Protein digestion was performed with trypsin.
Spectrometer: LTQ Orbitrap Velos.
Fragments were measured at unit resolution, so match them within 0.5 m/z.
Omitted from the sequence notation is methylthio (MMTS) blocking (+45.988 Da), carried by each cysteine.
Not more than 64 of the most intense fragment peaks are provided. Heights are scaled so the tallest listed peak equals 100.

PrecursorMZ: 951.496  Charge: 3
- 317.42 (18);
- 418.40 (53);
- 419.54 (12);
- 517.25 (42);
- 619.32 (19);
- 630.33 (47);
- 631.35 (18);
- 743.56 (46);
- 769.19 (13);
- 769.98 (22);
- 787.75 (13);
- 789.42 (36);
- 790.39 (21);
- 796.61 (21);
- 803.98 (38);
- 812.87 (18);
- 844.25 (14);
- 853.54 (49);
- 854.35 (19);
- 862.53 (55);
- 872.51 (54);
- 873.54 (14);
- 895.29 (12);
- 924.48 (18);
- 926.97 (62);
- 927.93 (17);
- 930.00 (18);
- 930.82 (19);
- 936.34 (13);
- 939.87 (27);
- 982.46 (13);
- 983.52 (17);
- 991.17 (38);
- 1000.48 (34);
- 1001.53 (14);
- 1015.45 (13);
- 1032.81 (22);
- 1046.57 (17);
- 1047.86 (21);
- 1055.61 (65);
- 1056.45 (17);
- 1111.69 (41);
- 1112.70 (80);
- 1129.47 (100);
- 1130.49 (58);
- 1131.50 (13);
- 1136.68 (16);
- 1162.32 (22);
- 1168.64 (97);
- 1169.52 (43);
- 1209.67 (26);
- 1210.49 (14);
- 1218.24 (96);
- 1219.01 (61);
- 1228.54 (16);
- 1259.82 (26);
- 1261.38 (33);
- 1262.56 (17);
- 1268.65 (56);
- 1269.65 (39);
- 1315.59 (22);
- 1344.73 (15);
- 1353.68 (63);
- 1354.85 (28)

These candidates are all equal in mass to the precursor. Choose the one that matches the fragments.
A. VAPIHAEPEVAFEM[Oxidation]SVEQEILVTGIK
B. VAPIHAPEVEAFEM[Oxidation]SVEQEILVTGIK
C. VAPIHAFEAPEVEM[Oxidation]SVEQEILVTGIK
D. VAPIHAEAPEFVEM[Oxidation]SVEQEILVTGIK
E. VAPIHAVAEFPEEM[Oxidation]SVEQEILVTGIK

Option D.

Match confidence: secure, 99%
Explained peaks: y4 at 418.40, y4 iso1 at 419.54, y5 at 517.25, y6 at 630.33, y7 at 743.56, b14^2+ at 769.19, b8 at 789.42, b8 iso1 at 790.39, y14^2+ at 796.61, b15-H2O^2+ at 803.98, b15^2+ at 812.87, b16-H2O^2+ at 853.54, b16^2+ or y23^3+ at 862.53, y8 at 872.51, y8 iso1 at 873.54, b17^2+ at 926.97, y9-NH3 at 983.52, b18^2+ at 991.17, y9 at 1000.48, y9 iso1 at 1001.53, b10 at 1015.45, y18^2+ at 1032.81, b19-H2O^2+ at 1046.57, b19^2+ at 1055.61, y10 at 1129.47, y10 iso1 at 1130.49, b11 at 1162.32, b22^2+ at 1218.24, y11 at 1228.54, b12 at 1261.38, b12 iso1 at 1262.56, b23^2+ at 1268.65, y12 at 1315.59, b25-H2O^2+ at 1344.73, b25^2+ at 1353.68